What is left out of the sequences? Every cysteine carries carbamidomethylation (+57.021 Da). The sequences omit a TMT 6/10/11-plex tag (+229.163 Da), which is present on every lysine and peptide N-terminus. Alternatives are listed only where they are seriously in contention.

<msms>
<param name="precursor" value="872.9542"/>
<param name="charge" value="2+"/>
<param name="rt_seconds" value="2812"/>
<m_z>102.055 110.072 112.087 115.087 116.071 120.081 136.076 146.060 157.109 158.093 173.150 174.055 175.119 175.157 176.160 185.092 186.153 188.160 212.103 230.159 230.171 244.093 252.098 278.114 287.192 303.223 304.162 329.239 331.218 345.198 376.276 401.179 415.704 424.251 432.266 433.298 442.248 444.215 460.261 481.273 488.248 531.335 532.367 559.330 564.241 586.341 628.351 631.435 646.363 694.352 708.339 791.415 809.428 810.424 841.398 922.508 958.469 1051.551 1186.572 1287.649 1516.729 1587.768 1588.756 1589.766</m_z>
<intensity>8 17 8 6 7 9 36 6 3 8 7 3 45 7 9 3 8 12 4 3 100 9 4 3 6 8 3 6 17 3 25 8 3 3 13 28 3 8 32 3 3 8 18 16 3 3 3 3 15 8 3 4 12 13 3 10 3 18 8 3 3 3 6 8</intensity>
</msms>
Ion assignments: 175.119 = y1 +R | 304.162 = y2 +E | 694.352 = y5 +IYN | 1186.572 = y9 | 331.218 = b1 +T | 460.261 = b2 +E | 559.330 = b3 +V | 646.363 = b4 +S | 809.428 = b5 +Y | 922.508 = b6 +L | 1051.551 = b7 +E | 157.109 = y1-18 | 158.093 = y1-17 | 401.179 = y3-17 | 564.241 = y4-17 | 442.248 = b2-18 | 628.351 = b4-18 | 791.415 = b5-18 | 303.223 = a1 | 432.266 = a2 | 531.335 = a3 | 244.093 = NE internal | 278.114 = YN internal | 102.055 = imm E | 112.087 = imm R-17 | 136.076 = imm Y | 230.171 = tag ion
Suggested sequence: TEVSYLEIYNER
Confidence: 0.99
Could also be: none
Theoretical neutral mass: 1743.8882 Da | Precursor error: +3.2 ppm | Bond coverage: 9 of 11 | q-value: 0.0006 | Protein match: Kinesin-like protein KIF16B (Kif16b, B1AVY7) | Protein positions: 146-157 | Organism: Mus musculus | Observed mass: 1743.894 Da | Order not shown by the fragments: I8-N10

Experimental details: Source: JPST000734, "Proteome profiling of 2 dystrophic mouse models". Taxon: Mus musculus. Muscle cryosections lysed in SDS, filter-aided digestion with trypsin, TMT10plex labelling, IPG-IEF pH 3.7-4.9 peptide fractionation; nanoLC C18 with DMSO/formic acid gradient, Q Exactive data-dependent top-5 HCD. The sample: strain: C57BL/6 background; material: tibialis anterior muscle; health: mixed: healthy and Duchenne muscular dystrophy models; time: 80 weeks of age; multiplexed genotypes: wild type, mdx, mdx52 (3 mice each); fraction: IEF fraction 32. Proteins were cut into peptides with trypsin. For these measurements the instrument was Q Exactive and fragmentation was done by HCD.